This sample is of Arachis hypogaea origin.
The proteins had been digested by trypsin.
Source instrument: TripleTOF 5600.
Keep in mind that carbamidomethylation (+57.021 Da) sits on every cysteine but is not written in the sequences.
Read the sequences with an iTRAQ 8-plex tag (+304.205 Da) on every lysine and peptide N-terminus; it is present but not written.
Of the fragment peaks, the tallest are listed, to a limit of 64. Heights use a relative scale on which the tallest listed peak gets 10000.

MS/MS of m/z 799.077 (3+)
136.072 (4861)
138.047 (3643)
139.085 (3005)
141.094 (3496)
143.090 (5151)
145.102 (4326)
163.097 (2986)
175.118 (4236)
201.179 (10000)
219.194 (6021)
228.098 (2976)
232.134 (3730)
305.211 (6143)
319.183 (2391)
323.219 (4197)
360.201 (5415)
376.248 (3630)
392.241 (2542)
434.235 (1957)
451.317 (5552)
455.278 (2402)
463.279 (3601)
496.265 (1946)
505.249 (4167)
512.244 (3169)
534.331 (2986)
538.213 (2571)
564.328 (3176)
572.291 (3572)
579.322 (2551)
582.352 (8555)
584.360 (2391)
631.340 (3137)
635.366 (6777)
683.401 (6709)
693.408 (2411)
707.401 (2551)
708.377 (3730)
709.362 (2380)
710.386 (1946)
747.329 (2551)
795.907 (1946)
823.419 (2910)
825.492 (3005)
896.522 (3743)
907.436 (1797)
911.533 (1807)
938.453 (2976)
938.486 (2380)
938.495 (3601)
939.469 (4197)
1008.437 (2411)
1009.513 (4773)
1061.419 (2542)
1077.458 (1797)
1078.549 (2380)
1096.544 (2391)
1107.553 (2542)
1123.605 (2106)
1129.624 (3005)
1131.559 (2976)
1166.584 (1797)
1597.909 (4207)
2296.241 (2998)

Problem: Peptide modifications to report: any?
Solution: No modifications to list.

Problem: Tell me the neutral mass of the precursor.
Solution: With 1.00728 as the proton mass, (m/z − 1.00728) × 3 = 2394.209 Da.

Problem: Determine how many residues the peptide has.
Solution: The peptide has 20 residues.

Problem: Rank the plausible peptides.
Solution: SATASTDASSSSAAAAATMK
Est. probability: 0.99
Not ruled out: none found

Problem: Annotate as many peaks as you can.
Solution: 305.21: intact tag; 392.24: b1; 451.32: y1; 463.28: b2; 564.33: b3; 582.35: y2; 635.37: b4; 683.40: y3; 825.49: y5; 896.52: y6; 907.44: y17-H2O^2; 938.49: b7; 1009.51: b8; 1078.55: b9-H2O; 1096.54: b9

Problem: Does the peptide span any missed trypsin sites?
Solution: No.

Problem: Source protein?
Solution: Cullin-4 (Ahy_B03g061904, A0A444ZSB8), residues 8 to 27.

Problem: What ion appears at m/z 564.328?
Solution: m/z 564.328 is labelled b3, which refers to the first 3 residues (SAT), charge 1+.

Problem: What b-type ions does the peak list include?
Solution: b1, b2, b3, b4, b7, b8 and b9.